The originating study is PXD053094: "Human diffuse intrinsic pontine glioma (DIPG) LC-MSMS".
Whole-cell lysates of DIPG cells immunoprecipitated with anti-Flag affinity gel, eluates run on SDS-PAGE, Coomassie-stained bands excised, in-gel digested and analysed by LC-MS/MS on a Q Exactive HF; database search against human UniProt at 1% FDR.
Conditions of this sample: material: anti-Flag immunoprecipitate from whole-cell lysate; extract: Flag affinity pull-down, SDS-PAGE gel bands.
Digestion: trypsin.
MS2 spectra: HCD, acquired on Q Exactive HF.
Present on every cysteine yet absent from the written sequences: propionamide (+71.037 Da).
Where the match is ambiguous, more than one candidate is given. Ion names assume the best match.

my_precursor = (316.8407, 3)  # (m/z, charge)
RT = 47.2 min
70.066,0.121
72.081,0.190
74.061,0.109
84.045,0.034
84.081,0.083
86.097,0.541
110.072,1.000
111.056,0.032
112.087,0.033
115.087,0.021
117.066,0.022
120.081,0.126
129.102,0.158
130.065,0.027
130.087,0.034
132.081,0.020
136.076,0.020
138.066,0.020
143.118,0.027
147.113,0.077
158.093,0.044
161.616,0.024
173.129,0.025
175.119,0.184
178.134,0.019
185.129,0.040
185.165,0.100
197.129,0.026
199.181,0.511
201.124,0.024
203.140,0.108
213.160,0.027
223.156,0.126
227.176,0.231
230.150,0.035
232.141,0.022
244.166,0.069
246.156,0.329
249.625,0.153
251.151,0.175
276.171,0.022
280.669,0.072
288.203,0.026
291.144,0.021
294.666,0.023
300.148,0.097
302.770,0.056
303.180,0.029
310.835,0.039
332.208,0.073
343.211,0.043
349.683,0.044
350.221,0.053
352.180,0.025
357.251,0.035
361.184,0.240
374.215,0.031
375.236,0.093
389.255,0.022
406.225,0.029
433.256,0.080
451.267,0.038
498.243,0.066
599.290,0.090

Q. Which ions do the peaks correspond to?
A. 175.119 [y1 +R], 246.156 [y2 +A], 361.184 [y3 +D], 498.243 [y4 +H], 249.625 [y4++], 599.290 [y5 +T], 300.148 [y5++], 349.683 [y6++ +V], 406.225 [y7++ +L], 251.151 [b2 +HL], 350.221 [b3 +V], 451.267 [b4 +T], 294.666 [b5++ +H], 352.180 [b6++ +D], 158.093 [y1-NH3], 291.144 [y5-H2O++], 332.208 [b3-H2O], 433.256 [b4-H2O], 223.156 [a2], 310.835 [precursor-H2O+++], 173.129 [int VT-CO], 185.165 [int LV-CO], 201.124 [int VT], 213.160 [int LV], 72.081 [imm. V], 74.061 [imm. T], 86.097 [imm. L/I], 110.072 [imm. H], 112.087 [imm. R-NH3]

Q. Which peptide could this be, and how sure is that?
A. HLVTHDAR (99%)

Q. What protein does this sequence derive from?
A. Small ribosomal subunit protein eS4, X isoform (RPS4X, P62701), residues 138 to 145; the same sequence is also encoded elsewhere (other genes: 2).

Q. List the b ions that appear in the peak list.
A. b2, b3, b4, b5 and b6.